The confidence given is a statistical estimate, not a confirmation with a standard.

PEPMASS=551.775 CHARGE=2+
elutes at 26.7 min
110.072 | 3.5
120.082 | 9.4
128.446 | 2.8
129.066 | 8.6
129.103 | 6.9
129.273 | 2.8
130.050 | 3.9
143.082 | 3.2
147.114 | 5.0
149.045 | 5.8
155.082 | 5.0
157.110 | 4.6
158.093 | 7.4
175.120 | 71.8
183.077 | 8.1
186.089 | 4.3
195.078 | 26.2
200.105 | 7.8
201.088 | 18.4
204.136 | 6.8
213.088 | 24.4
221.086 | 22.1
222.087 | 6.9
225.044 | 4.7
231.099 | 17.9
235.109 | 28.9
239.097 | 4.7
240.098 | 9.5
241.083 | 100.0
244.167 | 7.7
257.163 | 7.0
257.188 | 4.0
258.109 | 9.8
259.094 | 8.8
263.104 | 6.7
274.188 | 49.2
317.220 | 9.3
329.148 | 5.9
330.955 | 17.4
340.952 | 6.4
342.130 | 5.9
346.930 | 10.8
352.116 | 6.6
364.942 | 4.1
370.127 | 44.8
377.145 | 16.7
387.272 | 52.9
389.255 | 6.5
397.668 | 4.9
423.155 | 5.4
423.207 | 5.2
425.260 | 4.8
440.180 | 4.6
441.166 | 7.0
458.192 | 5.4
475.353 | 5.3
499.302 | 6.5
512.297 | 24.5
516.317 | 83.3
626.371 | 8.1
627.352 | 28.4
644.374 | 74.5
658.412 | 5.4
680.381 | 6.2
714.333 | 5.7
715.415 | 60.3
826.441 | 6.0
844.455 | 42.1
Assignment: EEEAQEIVR
Certainty: 0.99
Theoretical neutral mass: 1101.5302 Da | Bond coverage: 7 of 8 | Observed mass: 1101.535 Da
Assignments: 175.120 y1; 274.188 y2; 387.272 y3; 516.317 y4; 644.374 y5; 715.415 y6; 844.455 y7; 259.094 b2; 157.110 y1-H2O; 158.093 y1-NH3; 257.163 y2-NH3; 626.371 y5-H2O; 627.352 y5-NH3; 826.441 y7-H2O; 241.083 b2-H2O; 370.127 b3-H2O; 441.166 b4-H2O; 231.099 a2; 183.077 internal-EA-H2O; 200.105 internal-AQ; 201.088 internal-EA; 240.098 internal-QE-H2O; 258.109 internal-QE; 329.148 internal-EAQ; 458.192 internal-EEAQ

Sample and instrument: Species sampled: Homo sapiens. Fragmented by HCD.